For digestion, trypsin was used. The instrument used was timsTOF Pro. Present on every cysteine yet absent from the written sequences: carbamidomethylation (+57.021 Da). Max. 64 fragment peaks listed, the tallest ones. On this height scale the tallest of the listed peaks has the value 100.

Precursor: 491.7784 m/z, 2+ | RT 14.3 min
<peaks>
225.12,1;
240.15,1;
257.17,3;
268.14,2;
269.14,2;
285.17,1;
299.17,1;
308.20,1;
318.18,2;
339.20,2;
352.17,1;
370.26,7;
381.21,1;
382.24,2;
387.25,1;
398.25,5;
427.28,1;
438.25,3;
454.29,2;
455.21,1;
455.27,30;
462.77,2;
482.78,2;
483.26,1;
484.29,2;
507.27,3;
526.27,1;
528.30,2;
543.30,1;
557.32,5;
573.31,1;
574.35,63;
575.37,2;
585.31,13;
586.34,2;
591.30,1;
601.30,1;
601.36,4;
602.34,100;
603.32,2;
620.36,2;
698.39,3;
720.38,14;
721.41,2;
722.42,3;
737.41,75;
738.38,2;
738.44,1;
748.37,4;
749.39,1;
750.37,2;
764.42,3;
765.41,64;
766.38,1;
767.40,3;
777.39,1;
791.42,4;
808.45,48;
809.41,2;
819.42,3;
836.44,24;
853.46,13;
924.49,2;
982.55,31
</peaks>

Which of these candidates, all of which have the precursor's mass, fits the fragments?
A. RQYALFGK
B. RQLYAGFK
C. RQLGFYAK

(C)

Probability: 99%
Matched peaks:
a2	257.17
b2-NH3	268.14
b2	285.17
int. QLG	299.17
int. LGF	318.18
a3	370.26
y3	381.21
b3	398.25
b4-NH3	438.25
b4	455.27
p-H2O^2+	482.78
p-NH3^2+	483.26
a5	574.35
b5	602.34
y6	698.39
a6	737.41
b6-NH3	748.37
b6	765.41
a7	808.45
b7-NH3	819.42
b7	836.44
p	982.55